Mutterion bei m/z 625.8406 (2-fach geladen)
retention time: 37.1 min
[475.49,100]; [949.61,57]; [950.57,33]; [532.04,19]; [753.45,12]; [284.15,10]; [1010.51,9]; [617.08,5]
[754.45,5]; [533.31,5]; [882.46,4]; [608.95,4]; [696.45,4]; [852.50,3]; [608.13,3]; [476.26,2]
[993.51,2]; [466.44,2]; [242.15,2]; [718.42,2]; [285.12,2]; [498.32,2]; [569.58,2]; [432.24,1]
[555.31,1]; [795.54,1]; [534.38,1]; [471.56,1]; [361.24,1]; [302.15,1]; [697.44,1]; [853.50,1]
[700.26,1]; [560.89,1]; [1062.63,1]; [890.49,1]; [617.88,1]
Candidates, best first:
1) STIPVGYTASVR | 0.99
Modifications: none; Chemical formula: C55H91N15O18; Stretches of unproven order: S1-T2, T8-A9, S10-R12
Peak annotations:
361.24 → y3
533.31 → y5
696.45 → y6
753.45 → y7
852.50 → y8
949.61 → y9
475.49 → y9++
532.04 → y10++
555.31 → b6
718.42 → b7
890.49 → b9
466.44 → y9-H2O++
284.15 → b3-H2O
617.08 → precursor-H2O++
534.38 → y5 isotope
697.44 → y6 isotope
754.45 → y7 isotope
853.50 → y8 isotope
950.57 → y9 isotope

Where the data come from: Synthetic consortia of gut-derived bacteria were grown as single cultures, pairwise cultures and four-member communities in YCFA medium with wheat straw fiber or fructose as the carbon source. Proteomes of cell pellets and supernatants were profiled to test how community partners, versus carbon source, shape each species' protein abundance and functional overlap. Recorded for this sample: medium: YCFA medium. The enzyme used for digestion was trypsin. The experiment used CID for fragmentation. Fragments were measured at unit resolution, so match them within 0.5 m/z.